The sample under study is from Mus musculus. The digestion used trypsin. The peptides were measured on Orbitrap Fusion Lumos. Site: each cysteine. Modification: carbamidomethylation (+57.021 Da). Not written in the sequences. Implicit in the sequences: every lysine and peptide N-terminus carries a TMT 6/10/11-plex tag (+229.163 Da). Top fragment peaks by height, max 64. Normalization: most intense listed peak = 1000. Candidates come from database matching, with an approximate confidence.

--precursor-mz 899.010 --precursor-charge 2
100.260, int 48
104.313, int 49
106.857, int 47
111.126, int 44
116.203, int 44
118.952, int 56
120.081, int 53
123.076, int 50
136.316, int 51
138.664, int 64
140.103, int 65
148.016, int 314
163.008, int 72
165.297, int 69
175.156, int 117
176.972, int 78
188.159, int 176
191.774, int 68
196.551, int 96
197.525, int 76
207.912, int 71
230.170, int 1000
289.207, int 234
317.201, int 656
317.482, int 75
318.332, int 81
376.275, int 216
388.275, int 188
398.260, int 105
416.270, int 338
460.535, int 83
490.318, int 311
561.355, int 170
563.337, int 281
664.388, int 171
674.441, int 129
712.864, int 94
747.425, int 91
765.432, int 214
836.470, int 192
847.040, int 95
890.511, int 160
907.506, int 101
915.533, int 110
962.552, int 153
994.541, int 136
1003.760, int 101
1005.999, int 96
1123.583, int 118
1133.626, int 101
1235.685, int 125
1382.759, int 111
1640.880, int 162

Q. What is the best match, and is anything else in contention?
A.
  SVFTTAASELANK	99%

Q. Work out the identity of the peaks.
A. 376.275 is y1, 490.318 is y2, 561.355 is y3, 674.441 is y4, 890.511 is y6, 1133.626 is y9, 317.201 is b1, 416.270 is b2, 563.337 is b3, 664.388 is b4, 765.432 is b5, 836.470 is b6, 907.506 is b7, 994.541 is b8, 1123.583 is b9, 398.260 is b2-H2O, 747.425 is b5-H2O, 289.207 is a1, 388.275 is a2, 120.081 is immonium F, 230.170 is tag ion

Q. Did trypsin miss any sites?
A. No, none.

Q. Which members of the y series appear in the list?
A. y1, y2, y3, y4, y6 and y9.

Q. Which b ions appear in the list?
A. b1, b2, b3, b4, b5, b6, b7, b8 and b9.